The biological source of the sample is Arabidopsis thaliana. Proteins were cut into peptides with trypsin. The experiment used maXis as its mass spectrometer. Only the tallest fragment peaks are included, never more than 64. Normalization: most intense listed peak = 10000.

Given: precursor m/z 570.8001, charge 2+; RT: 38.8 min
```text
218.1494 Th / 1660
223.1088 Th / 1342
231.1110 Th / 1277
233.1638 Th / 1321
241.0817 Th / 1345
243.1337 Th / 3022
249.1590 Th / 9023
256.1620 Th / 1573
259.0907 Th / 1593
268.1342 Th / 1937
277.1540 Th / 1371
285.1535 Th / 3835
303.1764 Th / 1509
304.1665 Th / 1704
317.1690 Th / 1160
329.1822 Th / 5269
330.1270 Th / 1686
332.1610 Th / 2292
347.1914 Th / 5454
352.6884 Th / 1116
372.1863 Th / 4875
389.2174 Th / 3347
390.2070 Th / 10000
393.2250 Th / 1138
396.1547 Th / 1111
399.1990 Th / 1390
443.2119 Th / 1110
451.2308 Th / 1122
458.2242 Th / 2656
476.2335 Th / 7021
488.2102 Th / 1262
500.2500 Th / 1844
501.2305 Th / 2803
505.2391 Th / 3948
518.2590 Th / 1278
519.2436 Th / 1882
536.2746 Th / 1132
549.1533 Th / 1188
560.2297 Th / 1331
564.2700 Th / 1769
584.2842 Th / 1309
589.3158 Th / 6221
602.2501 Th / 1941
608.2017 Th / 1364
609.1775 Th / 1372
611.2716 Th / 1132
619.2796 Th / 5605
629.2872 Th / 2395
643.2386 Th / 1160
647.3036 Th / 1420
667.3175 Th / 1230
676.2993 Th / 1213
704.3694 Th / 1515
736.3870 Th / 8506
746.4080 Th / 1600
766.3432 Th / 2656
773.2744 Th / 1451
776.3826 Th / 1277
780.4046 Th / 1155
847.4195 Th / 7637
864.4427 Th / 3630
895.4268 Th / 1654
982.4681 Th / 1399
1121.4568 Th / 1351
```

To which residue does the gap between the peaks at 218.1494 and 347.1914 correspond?
A gap of 129.0420 fits glutamate (E), residue mass 129.0426.

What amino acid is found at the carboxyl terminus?
It is lysine (K).

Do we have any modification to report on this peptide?
No, nothing to report.

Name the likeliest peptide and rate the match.
YLQFLEEAK
How sure: 99%

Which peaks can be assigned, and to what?
218.1494 y2; 249.1590 a2; 277.1540 b2; 329.1822 y3-H2O; 330.1270 internal EEA; 347.1914 y3; 389.2174 internal LQF; 443.2119 internal LEEA; 458.2242 y4-H2O; 476.2335 y4; 518.2590 internal QFLE; 519.2436 internal FLEE; 589.3158 y5; 736.3870 y6; 847.4195 y7-NH3; 864.4427 y7

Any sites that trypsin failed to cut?
There are none.